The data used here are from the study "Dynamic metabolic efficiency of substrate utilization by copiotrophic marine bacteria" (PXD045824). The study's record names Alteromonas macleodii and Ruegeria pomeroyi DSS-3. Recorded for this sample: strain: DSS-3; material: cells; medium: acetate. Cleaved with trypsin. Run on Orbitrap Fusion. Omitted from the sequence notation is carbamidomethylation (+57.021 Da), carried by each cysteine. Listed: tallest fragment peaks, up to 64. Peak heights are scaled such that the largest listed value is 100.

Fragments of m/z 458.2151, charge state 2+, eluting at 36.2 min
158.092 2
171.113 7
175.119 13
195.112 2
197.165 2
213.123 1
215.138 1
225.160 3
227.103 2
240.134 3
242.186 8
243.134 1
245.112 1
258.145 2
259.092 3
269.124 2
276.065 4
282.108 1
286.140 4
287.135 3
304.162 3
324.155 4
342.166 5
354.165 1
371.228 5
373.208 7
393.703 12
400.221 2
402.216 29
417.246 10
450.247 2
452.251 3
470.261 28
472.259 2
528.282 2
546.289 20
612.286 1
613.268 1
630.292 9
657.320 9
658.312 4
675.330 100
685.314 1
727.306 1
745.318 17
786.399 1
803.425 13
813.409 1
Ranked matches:
- GIDCPPEK [very high]
Precursor mass error: -1.2 ppm
Intensity explained: 24%
Bonds covered: 4 of 7
Source protein: Ribonuclease D (rnd, Q5LRG1)
Position in protein: 286-293
Protein's organism: Ruegeria pomeroyi
Neutral mass: 914.416 Da
Order not fixed by the main ion series: G1-I2, P6-K8
Ion assignments: 373.21: y3 | 470.26: y4 | 630.29: y5 | 745.32: y6 | 171.11: b2 | 286.14: b3 | 452.25: y4-H2O | 612.29: y5-H2O | 613.27: y5-NH3 | 727.31: y6-H2O | 258.15: a3 | 324.16: PPE internal
Probably mixed in: LKEEIER, 2+, precursor 458.76. Ions: 175.12: y1 | 242.19: b2 | 304.16: y2 | 371.23: b3 | 417.25: y3 | 546.29: y4 | 675.33: y5 | 803.43: y6